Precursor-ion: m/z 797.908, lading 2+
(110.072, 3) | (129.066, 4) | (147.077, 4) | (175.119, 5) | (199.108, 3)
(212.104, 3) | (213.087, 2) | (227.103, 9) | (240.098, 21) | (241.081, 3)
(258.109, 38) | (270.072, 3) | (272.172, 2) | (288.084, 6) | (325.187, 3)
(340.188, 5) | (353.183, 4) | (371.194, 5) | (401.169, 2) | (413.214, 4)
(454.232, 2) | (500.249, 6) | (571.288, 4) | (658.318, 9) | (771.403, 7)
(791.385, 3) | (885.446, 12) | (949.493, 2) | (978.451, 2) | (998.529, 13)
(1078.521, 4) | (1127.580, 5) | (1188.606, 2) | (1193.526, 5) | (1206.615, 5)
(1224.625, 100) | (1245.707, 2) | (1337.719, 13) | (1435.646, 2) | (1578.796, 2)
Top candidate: EQLPELNLSASHEK
Confidence: 99%
Mods: none | Formula: C68H111N19O25 | Calculated mass: 1593.7999 Da | Explained intensity: 82% | Neutral mass: 1593.801 Da | Residues whose order the peaks leave open: E1-Q2, H12-K14
Peaks accounted for:
m/z 1224.625: y11
m/z 258.109: b2
m/z 240.098: b2-H2O
m/z 1337.719: y12
m/z 998.529: y9
m/z 885.446: y8
m/z 658.318: y6
m/z 227.103: PE internal
m/z 771.403: y7
m/z 500.249: y4
m/z 1127.580: y10
m/z 1206.615: y11-H2O
m/z 371.194: b3
m/z 340.188: LPE internal
m/z 353.183: b3-H2O
m/z 571.288: y5
m/z 413.214: y3
m/z 199.108: PE-CO internal
m/z 241.081: b2-NH3
m/z 110.072: imm. H
m/z 454.232: PELN internal

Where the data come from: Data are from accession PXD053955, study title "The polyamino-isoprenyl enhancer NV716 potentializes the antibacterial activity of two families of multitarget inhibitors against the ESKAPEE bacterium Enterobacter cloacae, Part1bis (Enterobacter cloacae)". The sample originates from Enterobacter cloacae. Proteolytic enzyme: trypsin. For these measurements the instrument was Q Exactive Plus. Multiply charged fragments may be listed at their singly charged m/z, since the data were charge-deconvoluted.